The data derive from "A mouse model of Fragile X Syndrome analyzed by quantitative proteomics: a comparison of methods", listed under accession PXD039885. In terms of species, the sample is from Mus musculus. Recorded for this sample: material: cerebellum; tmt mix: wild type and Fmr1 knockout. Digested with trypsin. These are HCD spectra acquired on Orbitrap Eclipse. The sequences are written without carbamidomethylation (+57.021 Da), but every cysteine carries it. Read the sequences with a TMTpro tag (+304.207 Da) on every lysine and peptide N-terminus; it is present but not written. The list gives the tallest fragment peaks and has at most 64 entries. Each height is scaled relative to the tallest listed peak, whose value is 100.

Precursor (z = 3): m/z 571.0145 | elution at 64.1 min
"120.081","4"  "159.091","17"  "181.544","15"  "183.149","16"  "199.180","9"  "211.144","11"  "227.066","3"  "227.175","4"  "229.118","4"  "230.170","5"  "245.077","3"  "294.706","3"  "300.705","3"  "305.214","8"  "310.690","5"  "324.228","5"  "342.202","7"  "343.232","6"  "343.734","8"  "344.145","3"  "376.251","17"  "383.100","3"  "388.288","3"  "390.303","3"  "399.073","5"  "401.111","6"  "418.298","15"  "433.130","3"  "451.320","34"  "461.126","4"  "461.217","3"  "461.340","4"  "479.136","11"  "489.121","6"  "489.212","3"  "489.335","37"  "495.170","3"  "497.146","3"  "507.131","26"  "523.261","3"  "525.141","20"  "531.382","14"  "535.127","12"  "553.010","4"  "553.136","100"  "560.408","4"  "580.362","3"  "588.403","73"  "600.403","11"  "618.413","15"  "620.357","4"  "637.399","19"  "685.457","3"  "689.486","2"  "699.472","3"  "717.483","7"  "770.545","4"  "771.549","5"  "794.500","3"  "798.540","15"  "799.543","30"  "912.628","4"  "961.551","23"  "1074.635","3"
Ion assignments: 451.320 y1, 637.399 y2, 418.298 b1, 531.382 b2, 618.413 b3, 717.483 b4, 961.551 b6, 1074.635 b7, 310.690 y2-NH3 2+, 600.403 b3-H2O, 699.472 b4-H2O, 390.303 a1, 689.486 a4, 344.145 internal VED, 159.091 imm(W), 305.214 intact tag
Possible peptides:
1. LISVEDLWK, probability 99%
Mods: only the fixed ones; Calculated mass: 1710.0213 Da; Precursor error: +0.2 ppm; Intensity explained: 26%; Cleavages seen: 7 of 8; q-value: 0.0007; From protein: Stromal interaction molecule 1 (Stim1, P70302); Neutral mass: 1710.022 Da; Order not shown by the fragments: E5-D6